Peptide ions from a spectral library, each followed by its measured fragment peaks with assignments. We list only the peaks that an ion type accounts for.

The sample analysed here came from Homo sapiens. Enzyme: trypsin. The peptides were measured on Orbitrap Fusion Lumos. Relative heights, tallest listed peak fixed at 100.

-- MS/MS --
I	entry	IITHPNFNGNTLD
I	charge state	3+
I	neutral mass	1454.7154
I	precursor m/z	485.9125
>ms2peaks
- 110.071;17 [imm(H)]
- 116.034;12 [y(1)-H2O+]
- 120.081;11 [imm(F)]
- 134.045;56 [y(1)+]
- 172.072;9 [int NG]
- 187.144;15 [int IT-CO]
- 198.088;11 [int NT-H2O]
- 199.181;100 [a(2)+]
- 212.104;8 [int PN]
- 215.140;12 [int IT]
- 216.099;13 [int NT]
- 227.176;45 [b(2)+]
- 239.115;30 [int TH]
- 247.130;22 [y(2)+]
- 255.109;8 [int GNT-H2O]
- 273.121;9 [int GNT]
- 437.288;11 [a(4)+]
- 465.284;25 [b(4)+]
- 497.760;19 [b(9)++]
- 544.321;13 [b(5)-H2O+]
- 596.303;14 [b(11)-H2O++]
- 596.797;22 [b(11)-NH3++]
- 605.306;28 [b(11)++]
- 676.386;10 [b(6)+]
- 823.450;20 [b(7)+]
- 937.486;24 [b(8)+]
- 994.516;45 [b(9)+]
- 1108.555;40 [b(10)+]
Chance of being right: 99%